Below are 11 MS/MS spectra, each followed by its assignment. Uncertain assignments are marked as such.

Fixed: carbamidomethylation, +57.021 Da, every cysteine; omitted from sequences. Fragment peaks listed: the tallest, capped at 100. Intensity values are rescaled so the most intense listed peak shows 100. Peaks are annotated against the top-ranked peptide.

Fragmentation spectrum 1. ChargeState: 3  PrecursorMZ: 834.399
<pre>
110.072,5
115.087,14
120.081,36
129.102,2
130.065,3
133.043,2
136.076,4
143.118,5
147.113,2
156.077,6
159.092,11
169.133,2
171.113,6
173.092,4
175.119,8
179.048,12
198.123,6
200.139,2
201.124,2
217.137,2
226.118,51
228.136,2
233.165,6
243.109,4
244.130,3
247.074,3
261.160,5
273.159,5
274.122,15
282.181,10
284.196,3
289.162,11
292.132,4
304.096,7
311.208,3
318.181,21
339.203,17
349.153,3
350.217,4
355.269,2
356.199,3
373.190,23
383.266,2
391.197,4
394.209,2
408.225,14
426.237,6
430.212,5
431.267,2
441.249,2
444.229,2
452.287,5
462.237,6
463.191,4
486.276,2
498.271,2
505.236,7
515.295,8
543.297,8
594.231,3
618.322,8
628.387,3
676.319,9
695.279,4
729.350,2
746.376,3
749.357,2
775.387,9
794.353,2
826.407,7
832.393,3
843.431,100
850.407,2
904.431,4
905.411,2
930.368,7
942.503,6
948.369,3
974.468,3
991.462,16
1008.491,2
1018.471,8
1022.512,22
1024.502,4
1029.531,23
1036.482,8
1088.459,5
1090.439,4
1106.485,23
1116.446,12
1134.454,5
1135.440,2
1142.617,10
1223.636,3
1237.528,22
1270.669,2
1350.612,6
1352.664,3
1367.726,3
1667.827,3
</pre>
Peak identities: {"175.119": "y1+", "289.162": "y3+", "505.236": "y5+", "618.322": "y6+", "746.376": "y7+", "843.431": "y8+", "942.503": "y9+", "1029.531": "y10+", "1142.617": "y11+", "1270.669": "y12+", "1367.726": "y13+", "350.217": "b3+", "948.369": "b8+", "1134.454": "b9+", "729.350": "y7-NH3+", "826.407": "y8-NH3+", "749.357": "b7-H3PO4+", "850.407": "b8-H3PO4+", "930.368": "b8-H2O+", "1036.482": "b9-H3PO4+", "1116.446": "b9-H2O+", "339.203": "internal-PQI", "426.237": "internal-PQIS", "110.072": "immonium H", "159.092": "immonium W"}
Best candidate: LVHTNS[+79.9663]DTWPQISVPQISEGGR
Certainty: low, 60%
Not ruled out: LVHT[+79.9663]NSDTWPQISVPQISEGGR - very low, 35%
Positional isomers that this scan does not fully resolve.

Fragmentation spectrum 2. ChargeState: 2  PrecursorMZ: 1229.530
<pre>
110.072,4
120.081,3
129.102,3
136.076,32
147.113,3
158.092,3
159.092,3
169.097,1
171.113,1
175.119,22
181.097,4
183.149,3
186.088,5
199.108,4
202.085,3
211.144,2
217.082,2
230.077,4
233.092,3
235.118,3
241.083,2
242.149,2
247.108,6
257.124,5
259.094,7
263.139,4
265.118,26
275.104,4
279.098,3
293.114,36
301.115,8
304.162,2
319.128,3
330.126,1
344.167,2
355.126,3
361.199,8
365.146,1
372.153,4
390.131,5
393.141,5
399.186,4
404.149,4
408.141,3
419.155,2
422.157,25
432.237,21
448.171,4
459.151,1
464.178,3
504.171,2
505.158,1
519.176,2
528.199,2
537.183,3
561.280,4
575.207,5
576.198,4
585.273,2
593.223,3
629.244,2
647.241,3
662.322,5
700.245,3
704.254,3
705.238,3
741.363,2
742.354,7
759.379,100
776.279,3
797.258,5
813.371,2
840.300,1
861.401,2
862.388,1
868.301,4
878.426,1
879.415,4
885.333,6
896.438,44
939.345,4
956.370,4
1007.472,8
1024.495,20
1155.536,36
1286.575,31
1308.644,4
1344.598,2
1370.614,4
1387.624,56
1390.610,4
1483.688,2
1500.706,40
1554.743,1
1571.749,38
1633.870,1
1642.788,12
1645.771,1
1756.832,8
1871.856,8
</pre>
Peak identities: {"175.119": "y1+", "361.199": "y2+", "432.237": "y3+", "561.280": "y4+", "662.322": "y5+", "759.379": "y6+", "896.438": "y7+", "1024.495": "y8+", "1155.536": "y9+", "1286.575": "y10+", "1387.624": "y11+", "1500.706": "y12+", "1571.749": "y13+", "1642.788": "y14+", "1756.832": "y15+", "1871.856": "y16+", "293.114": "b2+", "422.157": "b3+", "700.245": "b5+", "885.333": "b7+", "956.370": "b8+", "158.092": "y1-NH3+", "741.363": "y6-H2O+", "742.354": "y6-NH3+", "878.426": "y7-H2O+", "879.415": "y7-NH3+", "1007.472": "y8-NH3+", "1370.614": "y11-NH3+", "1483.688": "y12-NH3+", "275.104": "b2-H2O+", "404.149": "b3-H2O+", "797.258": "b6-NH3+", "868.301": "b7-NH3+", "939.345": "b8-NH3+", "265.118": "a2+", "171.113": "internal-PT-CO", "181.097": "internal-PT-H2O", "186.088": "internal-NA", "199.108": "internal-PT", "230.077": "internal-DN", "235.118": "internal-HP", "241.083": "internal-EE-H2O", "257.124": "internal-NAA", "259.094": "internal-EE", "279.098": "internal-YD", "301.115": "internal-DNA", "372.153": "internal-DNAA", "390.131": "internal-EYD-H2O", "393.141": "internal-YDN", "399.186": "internal-PTEA", "408.141": "internal-EYD", "464.178": "internal-YDNA", "537.183": "internal-EEYD", "110.072": "immonium H", "136.076": "immonium Y", "159.092": "immonium W"}
Best candidate: YEEYDNAALTMMQHPTEAWR isolated at M+2
Certainty: fairly high, 90%
Mods: none
Stretches of unproven order: Y1-E2

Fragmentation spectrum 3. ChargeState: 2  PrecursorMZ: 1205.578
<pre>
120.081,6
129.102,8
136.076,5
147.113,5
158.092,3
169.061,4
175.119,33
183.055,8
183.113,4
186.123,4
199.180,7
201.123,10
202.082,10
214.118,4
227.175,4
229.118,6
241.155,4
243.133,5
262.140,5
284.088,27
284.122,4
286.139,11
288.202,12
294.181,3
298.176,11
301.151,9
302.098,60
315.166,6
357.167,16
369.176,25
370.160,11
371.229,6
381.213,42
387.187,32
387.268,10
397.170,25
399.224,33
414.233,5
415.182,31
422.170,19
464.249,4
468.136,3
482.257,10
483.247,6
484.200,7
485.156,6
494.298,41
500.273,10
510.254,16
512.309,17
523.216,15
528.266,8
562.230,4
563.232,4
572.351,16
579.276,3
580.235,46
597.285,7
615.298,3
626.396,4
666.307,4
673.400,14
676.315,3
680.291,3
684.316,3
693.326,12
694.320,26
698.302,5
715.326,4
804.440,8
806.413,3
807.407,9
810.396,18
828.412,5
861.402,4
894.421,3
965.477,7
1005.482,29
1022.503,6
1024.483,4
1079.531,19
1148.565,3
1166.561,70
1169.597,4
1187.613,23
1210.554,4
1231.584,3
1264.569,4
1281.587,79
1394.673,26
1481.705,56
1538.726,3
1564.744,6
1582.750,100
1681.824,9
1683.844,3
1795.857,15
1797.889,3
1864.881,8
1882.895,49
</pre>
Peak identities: {"175.119": "y1+", "288.202": "y2+", "387.268": "y3+", "572.351": "y5+", "673.400": "y6+", "804.440": "y7+", "1022.503": "y8+", "1079.531": "y9+", "1166.561": "y10+", "1281.587": "y11+", "1394.673": "y12+", "1481.705": "y13+", "1582.750": "y14+", "1681.824": "y15+", "1795.857": "y16+", "1882.895": "y17+", "302.098": "b3+", "415.182": "b4+", "528.266": "b5+", "615.298": "b6+", "828.412": "b8+", "158.092": "y1-NH3+", "1005.482": "y8-NH3+", "1264.569": "y11-NH3+", "1564.744": "y14-H2O+", "1864.881": "y17-H2O+", "169.061": "b2-H2O+", "284.088": "b3-H2O+", "397.170": "b4-H2O+", "510.254": "b5-H2O+", "597.285": "b6-H2O+", "810.396": "b8-H2O+", "387.187": "a4+", "500.273": "a5+", "183.113": "internal-IS-H2O", "186.123": "internal-NV-CO", "199.180": "internal-LI-CO", "201.123": "internal-IS", "202.082": "internal-SN", "214.118": "internal-NV", "227.175": "internal-LI", "229.118": "internal-DL", "286.139": "internal-GDL", "301.151": "internal-SNV", "315.166": "internal-ISN", "399.224": "internal-GDLI", "414.233": "internal-ISNV"}
Best candidate: EGDLISNVTSIDSGW[+31.9898]MTGQVLR
Certainty: fairly high, 90%
Mods: dioxidation on W15
Stretches of unproven order: E1-D3, G18-Q19

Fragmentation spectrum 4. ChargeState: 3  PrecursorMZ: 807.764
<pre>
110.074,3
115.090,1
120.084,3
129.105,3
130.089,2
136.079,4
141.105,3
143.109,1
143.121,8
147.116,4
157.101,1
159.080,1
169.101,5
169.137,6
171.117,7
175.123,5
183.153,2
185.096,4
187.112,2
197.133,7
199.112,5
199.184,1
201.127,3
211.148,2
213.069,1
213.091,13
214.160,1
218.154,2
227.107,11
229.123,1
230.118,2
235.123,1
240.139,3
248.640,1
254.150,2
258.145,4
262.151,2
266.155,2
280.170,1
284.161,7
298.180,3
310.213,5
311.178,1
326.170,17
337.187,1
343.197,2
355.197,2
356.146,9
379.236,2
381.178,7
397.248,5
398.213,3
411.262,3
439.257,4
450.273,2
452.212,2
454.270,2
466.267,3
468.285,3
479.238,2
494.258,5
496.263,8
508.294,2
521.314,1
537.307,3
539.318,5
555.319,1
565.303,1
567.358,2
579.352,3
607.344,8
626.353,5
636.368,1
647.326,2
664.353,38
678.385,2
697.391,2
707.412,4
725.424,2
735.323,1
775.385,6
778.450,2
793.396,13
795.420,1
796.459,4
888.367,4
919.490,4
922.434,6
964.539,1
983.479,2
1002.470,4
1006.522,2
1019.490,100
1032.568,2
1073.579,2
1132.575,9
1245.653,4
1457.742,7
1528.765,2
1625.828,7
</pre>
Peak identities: {"262.151": "y2+", "496.263": "y4+", "664.353": "y6+", "793.396": "y7+", "922.434": "y8+", "1019.490": "y9+", "1132.575": "y10+", "1245.653": "y11+", "1457.742": "y13+", "1528.765": "y14+", "1625.828": "y15+", "258.145": "b3+", "355.197": "b4+", "454.270": "b5+", "567.358": "b6+", "725.424": "b8+", "796.459": "b9+", "964.539": "b11+", "479.238": "y4-NH3+", "647.326": "y6-NH3+", "775.385": "y7-H2O+", "1002.470": "y9-NH3+", "1073.579": "y21-H2O++", "337.187": "b4-H2O+", "636.368": "b7-H2O+", "707.412": "b8-H2O+", "778.450": "b9-H2O+", "284.161": "internal-SPV", "310.213": "internal-PVL", "326.170": "internal-PDL", "343.197": "internal-LSAA", "356.146": "internal-PEE", "381.178": "internal-PAPD", "397.248": "internal-SPVL", "439.257": "internal-PDLL", "468.285": "internal-PVLSA", "494.258": "internal-PAPDL", "539.318": "internal-PVLSAA", "607.344": "internal-PAPDLL", "110.074": "immonium H"}
Best candidate: VASPVLSAAPAPDLLPEEPAPHSR
Certainty: fairly high, 85%
Mods: none
Stretches of unproven order: V1-S3, S7-A8, P12-D13, P19-A20, P21-H22, S23-R24

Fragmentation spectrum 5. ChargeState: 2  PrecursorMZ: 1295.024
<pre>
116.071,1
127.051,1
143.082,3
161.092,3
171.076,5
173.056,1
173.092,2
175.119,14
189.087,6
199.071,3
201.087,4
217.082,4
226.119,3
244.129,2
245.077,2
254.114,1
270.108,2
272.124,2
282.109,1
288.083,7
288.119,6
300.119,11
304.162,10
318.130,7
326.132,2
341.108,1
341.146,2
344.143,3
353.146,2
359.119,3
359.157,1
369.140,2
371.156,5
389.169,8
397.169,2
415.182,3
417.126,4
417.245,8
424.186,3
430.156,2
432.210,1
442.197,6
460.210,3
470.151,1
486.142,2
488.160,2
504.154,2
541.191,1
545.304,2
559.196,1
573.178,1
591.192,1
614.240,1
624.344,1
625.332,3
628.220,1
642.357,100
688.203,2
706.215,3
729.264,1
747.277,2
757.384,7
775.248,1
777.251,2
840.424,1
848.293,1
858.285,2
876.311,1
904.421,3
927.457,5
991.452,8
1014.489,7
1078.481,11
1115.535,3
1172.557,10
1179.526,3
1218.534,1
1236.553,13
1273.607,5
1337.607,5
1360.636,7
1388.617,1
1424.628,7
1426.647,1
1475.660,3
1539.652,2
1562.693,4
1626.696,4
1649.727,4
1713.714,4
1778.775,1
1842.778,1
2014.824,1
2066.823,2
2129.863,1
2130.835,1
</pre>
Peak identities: {"175.119": "y1+", "304.162": "y2+", "417.245": "y3+", "545.304": "y4+", "642.357": "y5+", "757.384": "y6+", "904.421": "y7+", "991.452": "y8+", "1078.481": "y9+", "1179.526": "y10+", "1236.553": "y11+", "1337.607": "y12+", "1424.628": "y13+", "1539.652": "y14+", "1626.696": "y15+", "1713.714": "y16+", "1842.778": "y17+", "2014.824": "y19+", "2129.863": "y20+", "189.087": "b2+", "318.130": "b3+", "389.169": "b4+", "460.210": "b5+", "747.277": "b8+", "876.311": "b9+", "624.344": "y5-H2O+", "625.332": "y5-NH3+", "840.424": "y7-CH4SO+", "927.457": "y8-CH4SO+", "1014.489": "y9-CH4SO+", "1115.535": "y10-CH4SO+", "1172.557": "y11-CH4SO+", "1218.534": "y11-H2O+", "1273.607": "y12-CH4SO+", "1360.636": "y13-CH4SO+", "1475.660": "y14-CH4SO+", "1562.693": "y15-CH4SO+", "1649.727": "y16-CH4SO+", "1778.775": "y17-CH4SO+", "171.076": "b2-H2O+", "300.119": "b3-H2O+", "371.156": "b4-H2O+", "442.197": "b5-H2O+", "614.240": "b7-H2O+", "729.264": "b8-H2O+", "161.092": "a2+", "432.210": "a5+", "143.082": "internal-AA", "173.056": "internal-N[+0.9840]G", "173.092": "internal-EA-CO", "199.071": "internal-SE-H2O", "201.087": "internal-EA", "217.082": "internal-SE", "226.119": "internal-PQ", "245.077": "internal-DE", "254.114": "internal-EAA-H2O", "270.108": "internal-SEA-H2O", "272.124": "internal-EAA", "288.083": "internal-N[+0.9840]GD", "288.119": "internal-SEA", "341.146": "internal-DPQ", "359.119": "internal-AN[+0.9840]GD", "359.157": "internal-SEAA", "417.126": "internal-N[+0.9840]GDE"}
Best candidate: TSEAAN[+0.9840]GDESSDSTGTSSM[+15.9949]DPQLER
Certainty: high, 98%
Mods: deamidation on N6 and oxidation on M19
Protein match: Dynamin (LOC118263130, A0A9R0CVM6)
Species: Spodoptera frugiperda
Stretches of unproven order: T1-S2, G7-D8

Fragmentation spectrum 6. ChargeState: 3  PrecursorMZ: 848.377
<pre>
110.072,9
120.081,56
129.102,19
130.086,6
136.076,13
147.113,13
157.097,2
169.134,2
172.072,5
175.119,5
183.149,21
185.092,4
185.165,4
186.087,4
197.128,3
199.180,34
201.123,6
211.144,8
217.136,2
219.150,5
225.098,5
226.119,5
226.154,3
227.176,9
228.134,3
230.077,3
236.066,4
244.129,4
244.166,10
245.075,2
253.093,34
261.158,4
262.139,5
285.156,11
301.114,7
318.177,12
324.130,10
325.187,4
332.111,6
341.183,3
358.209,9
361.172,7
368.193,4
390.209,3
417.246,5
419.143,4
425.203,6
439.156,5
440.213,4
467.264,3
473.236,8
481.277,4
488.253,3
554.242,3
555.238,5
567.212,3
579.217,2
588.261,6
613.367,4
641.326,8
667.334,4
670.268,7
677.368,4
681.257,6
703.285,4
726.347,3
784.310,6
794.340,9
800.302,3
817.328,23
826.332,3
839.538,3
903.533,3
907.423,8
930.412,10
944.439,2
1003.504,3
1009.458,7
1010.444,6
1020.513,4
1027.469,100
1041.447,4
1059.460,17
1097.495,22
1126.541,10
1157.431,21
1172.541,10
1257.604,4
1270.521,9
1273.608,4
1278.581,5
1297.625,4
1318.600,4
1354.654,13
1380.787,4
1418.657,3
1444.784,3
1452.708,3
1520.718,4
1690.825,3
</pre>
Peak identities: {"147.113": "y1+", "244.166": "y2+", "358.209": "y3+", "473.236": "y4+", "588.261": "y5+", "703.285": "y6+", "817.328": "y7+", "930.412": "y8+", "1027.469": "y9+", "1126.541": "y10+", "1273.608": "y11+", "244.129": "b2+", "826.332": "b7+", "1157.431": "b10+", "579.217": "b10++", "1270.521": "b11+", "129.102": "y1-H2O+", "130.086": "y1-NH3+", "226.154": "y2-H2O+", "341.183": "y3-NH3+", "800.302": "y7-NH3+", "1009.458": "y9-H2O+", "1010.444": "y9-NH3+", "226.119": "b2-H2O+", "641.326": "b6-H3PO4+", "944.439": "b9-H3PO4+", "1059.460": "b10-H3PO4+", "1172.541": "b11-H3PO4+", "169.134": "internal-VP-CO", "183.149": "internal-PI-CO", "197.128": "internal-VP", "201.123": "internal-LS", "211.144": "internal-PI", "228.134": "internal-IN", "230.077": "internal-ND", "245.075": "internal-ED", "261.158": "internal-IF", "325.187": "internal-PIN", "332.111": "internal-SED", "419.143": "internal-SSED", "440.213": "internal-PIND", "555.238": "internal-PINDD", "670.268": "internal-PINDDD", "120.081": "immonium F"}
Best candidate: KDTNS[+79.9663]LSSEDIFVPINDDDNPK
Certainty: low, 60%
Not ruled out: KDT[+79.9663]NSLSSEDIFVPINDDDNPK - very low, 20%; KDTNSLS[+79.9663]SEDIFVPINDDDNPK - very low, 15%
Positional isomers that this scan does not fully resolve.

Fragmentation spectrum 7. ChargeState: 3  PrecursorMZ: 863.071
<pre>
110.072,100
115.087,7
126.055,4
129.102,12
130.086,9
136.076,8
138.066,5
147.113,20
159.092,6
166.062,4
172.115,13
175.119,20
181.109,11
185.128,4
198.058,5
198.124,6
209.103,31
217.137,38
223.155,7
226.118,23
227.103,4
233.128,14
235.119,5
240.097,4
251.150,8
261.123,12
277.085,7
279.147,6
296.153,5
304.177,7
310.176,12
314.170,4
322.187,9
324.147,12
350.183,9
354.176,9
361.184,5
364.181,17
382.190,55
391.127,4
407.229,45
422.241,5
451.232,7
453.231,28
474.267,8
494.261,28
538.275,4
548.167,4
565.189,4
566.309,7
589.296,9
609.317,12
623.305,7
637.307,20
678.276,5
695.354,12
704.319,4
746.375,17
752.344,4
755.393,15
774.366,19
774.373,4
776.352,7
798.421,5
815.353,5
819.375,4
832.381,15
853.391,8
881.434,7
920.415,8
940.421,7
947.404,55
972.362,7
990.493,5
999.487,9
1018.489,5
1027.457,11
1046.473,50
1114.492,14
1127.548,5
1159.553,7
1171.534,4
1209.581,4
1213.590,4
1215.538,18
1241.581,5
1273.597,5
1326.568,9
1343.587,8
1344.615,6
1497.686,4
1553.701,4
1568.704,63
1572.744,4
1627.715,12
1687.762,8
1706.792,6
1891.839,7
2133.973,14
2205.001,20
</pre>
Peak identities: {"147.113": "y1+", "310.176": "y2+", "407.229": "y3+", "494.261": "y4+", "623.305": "y5+", "752.344": "y6+", "853.391": "y7+", "940.421": "y8+", "1027.457": "y9+", "1114.492": "y10+", "1215.538": "y11+", "1343.587": "y12+", "1568.704": "y14+", "1891.839": "y16+", "2133.973": "y18+", "2205.001": "y19+", "1171.534": "y20++", "382.190": "b3+", "453.231": "b4+", "566.309": "b5+", "695.354": "b6+", "881.434": "b7+", "1018.489": "b8+", "129.102": "y1-H2O+", "130.086": "y1-NH3+", "1326.568": "y12-NH3+", "776.352": "y14-NH3++", "1687.762": "y15-H2O+", "364.181": "b3-H2O+", "217.137": "a2+", "990.493": "a8+", "181.109": "internal-HA-CO", "185.128": "internal-AI", "198.124": "internal-PQ-CO", "209.103": "internal-HA", "223.155": "internal-IH-CO", "226.118": "internal-PQ", "233.128": "internal-PY-CO", "235.119": "internal-HP", "251.150": "internal-IH", "261.123": "internal-PY", "296.153": "internal-WH-CO", "314.170": "internal-AIE", "322.187": "internal-IHA", "324.147": "internal-WH", "354.176": "internal-PQQ", "451.232": "internal-HAIE", "110.072": "immonium H", "136.076": "immonium Y", "159.092": "immonium W"}
Best candidate: MIHAIEWHPQQTSSSTEESPYK isolated at M+1
Certainty: high, 99%
Mods: none
Stretches of unproven order: M1-I2, P9-Q10

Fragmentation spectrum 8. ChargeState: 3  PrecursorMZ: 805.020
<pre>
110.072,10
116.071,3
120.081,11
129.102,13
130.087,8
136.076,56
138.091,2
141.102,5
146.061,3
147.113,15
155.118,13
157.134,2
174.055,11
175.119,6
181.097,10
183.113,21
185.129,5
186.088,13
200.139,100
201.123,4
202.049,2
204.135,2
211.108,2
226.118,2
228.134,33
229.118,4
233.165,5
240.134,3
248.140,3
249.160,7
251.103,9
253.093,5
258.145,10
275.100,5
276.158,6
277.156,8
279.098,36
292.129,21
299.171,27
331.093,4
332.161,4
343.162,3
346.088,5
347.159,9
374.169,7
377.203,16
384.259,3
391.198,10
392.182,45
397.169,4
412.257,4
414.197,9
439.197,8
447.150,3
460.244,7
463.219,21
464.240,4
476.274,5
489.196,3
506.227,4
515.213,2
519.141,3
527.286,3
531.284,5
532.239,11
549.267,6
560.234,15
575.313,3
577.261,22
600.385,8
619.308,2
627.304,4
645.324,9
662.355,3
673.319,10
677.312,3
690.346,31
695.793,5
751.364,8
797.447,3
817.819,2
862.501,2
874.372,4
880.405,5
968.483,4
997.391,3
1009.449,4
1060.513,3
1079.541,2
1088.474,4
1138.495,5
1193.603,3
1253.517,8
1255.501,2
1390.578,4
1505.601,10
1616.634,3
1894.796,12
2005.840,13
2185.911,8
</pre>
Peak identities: {"147.113": "y1+", "276.158": "y2+", "377.203": "y3+", "476.274": "y4+", "751.364": "y6+", "880.405": "y7+", "1009.449": "y8+", "1138.495": "y9+", "1253.517": "y10+", "1390.578": "y11+", "695.793": "y11++", "1505.601": "y12+", "817.819": "y13++", "874.372": "y14++", "1894.796": "y15+", "2185.911": "y17+", "228.134": "b2+", "391.198": "b3+", "129.102": "y1-H2O+", "130.087": "y1-NH3+", "258.145": "y2-H2O+", "677.312": "y5-NH3+", "1616.634": "y13-H2O+", "2005.840": "y16-NH3+", "211.108": "b2-NH3+", "374.169": "b3-NH3+", "200.139": "a2+", "183.113": "internal-VT-H2O", "201.123": "internal-VT", "249.160": "internal-LY-CO", "253.093": "internal-DH", "277.156": "internal-LY", "292.129": "internal-YQ", "439.197": "internal-YQF", "110.072": "immonium H", "120.081": "immonium F", "136.076": "immonium Y"}
Best candidate: NLYQFLEDHDEEEGW[+31.9898]VTEK
Certainty: medium, 75%

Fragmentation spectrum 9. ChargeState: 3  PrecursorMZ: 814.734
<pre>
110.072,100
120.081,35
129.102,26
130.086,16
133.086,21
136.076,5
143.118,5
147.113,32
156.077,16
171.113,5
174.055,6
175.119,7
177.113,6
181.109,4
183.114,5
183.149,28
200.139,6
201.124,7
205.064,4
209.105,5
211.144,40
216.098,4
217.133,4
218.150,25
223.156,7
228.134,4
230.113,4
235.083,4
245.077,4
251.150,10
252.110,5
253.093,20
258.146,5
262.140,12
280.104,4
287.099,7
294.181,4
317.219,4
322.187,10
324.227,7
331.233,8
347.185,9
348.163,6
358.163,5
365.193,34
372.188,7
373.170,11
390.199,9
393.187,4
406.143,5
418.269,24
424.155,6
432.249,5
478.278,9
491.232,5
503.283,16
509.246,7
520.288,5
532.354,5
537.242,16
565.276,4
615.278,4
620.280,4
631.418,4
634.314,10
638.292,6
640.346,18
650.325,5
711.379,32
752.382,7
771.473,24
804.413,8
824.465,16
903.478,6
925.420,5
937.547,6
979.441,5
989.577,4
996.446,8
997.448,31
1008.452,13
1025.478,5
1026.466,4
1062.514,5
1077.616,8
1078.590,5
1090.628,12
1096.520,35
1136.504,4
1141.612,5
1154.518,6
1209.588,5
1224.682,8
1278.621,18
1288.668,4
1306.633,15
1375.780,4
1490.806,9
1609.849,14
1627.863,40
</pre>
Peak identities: {"147.113": "y1+", "262.140": "y2+", "390.199": "y3+", "503.283": "y4+", "640.346": "y5+", "711.379": "y6+", "824.465": "y7+", "937.547": "y8+", "1141.612": "y10+", "1288.668": "y11+", "228.134": "b2+", "365.193": "b3+", "478.278": "b4+", "650.325": "b6+", "925.420": "b8+", "1026.466": "b9+", "1154.518": "b10+", "129.102": "y1-H2O+", "130.086": "y1-NH3+", "372.188": "y3-H2O+", "373.170": "y3-NH3+", "1224.682": "y11-CH4SO+", "347.185": "b3-H2O+", "348.163": "b3-NH3+", "1008.452": "b9-H2O+", "1136.504": "b10-H2O+", "200.139": "a2+", "322.187": "internal-IAH", "110.072": "immonium H", "120.081": "immonium F"}
Best candidate: INHLGDW[+31.9898]GTQFGM[+15.9949]LIAHLQDK
Certainty: medium, 80%
Not ruled out: LNHLGDW[+31.9898]GTQFGM[+15.9949]LIAHLQDK - very low, 5%
The I/L forms fit the peaks equally well.

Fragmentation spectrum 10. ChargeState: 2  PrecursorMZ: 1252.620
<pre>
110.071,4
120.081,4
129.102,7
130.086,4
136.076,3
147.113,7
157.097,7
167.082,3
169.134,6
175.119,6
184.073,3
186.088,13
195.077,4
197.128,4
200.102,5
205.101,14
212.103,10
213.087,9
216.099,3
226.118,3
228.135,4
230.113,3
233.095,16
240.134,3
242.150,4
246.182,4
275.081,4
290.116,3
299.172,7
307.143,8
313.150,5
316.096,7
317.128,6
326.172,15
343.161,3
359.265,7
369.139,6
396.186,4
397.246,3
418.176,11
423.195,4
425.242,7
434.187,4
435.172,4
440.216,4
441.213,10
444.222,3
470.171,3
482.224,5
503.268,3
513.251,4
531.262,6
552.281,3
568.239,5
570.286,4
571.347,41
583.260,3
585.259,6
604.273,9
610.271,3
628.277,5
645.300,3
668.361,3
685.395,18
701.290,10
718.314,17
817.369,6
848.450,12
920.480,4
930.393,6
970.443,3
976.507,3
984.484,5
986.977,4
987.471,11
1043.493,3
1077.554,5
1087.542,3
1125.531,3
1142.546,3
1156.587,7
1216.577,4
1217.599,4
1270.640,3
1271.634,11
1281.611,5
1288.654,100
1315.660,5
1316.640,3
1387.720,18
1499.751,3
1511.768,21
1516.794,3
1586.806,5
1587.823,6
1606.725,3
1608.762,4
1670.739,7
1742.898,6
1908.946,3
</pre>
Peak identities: {"147.113": "y1+", "246.182": "y2+", "359.265": "y3+", "571.347": "y5+", "685.395": "y6+", "848.450": "y7+", "976.507": "y8+", "1077.554": "y9+", "1288.654": "y11+", "1387.720": "y12+", "1586.806": "y14+", "1742.898": "y16+", "233.095": "b2+", "290.116": "b3+", "418.176": "b4+", "531.262": "b5+", "645.300": "b6+", "987.471": "b10+", "129.102": "y1-H2O+", "130.086": "y1-NH3+", "668.361": "y6-NH3+", "1270.640": "y11-H2O+", "1271.634": "y11-NH3+", "513.251": "b5-H2O+", "628.277": "b6-NH3+", "970.443": "b10-NH3+", "205.101": "a2+", "503.268": "a5+", "157.097": "internal-GV", "169.134": "internal-VP-CO", "186.088": "internal-GQ", "197.128": "internal-VP", "200.102": "internal-AQ", "212.103": "internal-PN", "213.087": "internal-PD", "216.099": "internal-NT", "228.135": "internal-LN", "230.113": "internal-TQ", "242.150": "internal-QL", "299.172": "internal-GQL", "313.150": "internal-PNT", "317.128": "internal-MGQ", "326.172": "internal-PDL", "343.161": "internal-LNN[+0.9840]", "425.242": "internal-PDLV", "440.216": "internal-NPDL", "441.213": "internal-PNTQ", "604.273": "internal-PNTQY", "718.314": "internal-PNTQYN", "136.076": "immonium Y"}
Best candidate: TMGQLNN[+0.9840]GVAQVPNTQYNPDLVK isolated at M+2
Certainty: fairly high, 85%
Mods: deamidation on N7
Stretches of unproven order: T1-M2, G8-V9, P13-N14, P19-D20

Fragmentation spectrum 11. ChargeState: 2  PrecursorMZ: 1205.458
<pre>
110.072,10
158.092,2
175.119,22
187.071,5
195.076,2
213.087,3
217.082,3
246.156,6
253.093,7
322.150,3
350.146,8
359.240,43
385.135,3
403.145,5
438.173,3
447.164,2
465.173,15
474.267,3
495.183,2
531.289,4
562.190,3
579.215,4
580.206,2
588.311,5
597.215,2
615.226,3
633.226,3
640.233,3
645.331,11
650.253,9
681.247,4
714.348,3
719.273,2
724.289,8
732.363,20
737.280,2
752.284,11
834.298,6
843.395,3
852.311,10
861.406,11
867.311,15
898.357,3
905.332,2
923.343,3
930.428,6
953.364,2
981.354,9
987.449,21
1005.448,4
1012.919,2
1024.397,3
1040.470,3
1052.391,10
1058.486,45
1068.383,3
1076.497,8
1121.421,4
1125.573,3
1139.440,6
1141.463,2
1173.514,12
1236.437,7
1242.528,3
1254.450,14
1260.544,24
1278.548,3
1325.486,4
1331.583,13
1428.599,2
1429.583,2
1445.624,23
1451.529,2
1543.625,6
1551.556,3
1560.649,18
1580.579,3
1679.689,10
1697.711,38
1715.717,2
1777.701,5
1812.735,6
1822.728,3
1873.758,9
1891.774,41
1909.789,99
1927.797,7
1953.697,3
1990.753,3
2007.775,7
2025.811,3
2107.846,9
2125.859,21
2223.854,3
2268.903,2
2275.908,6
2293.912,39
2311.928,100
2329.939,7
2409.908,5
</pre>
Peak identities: nothing assigned
Best candidate: not identified

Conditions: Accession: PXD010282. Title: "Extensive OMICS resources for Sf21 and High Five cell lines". Species listed for the study: Spodoptera frugiperda and Trichoplusia ni. Protease used: trypsin. Charge deconvolution was applied to those fragments whose charge was readable.